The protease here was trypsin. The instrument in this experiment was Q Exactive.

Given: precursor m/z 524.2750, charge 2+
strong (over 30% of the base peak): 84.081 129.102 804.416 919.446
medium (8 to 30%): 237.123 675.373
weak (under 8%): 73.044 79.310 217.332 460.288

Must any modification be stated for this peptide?
No modification to report.

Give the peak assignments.
460.288 y4, 675.373 y6 +NT, 804.416 y7 +E, 919.446 y8 +D, 84.081 immonium K-NH3

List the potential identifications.
  KDENTALTR	0.99

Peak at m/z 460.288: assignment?
The m/z 460.288 peak is y4, meaning the last 4 residues (ALTR), charge 1+.

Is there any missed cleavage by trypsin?
1, C-terminal to K1.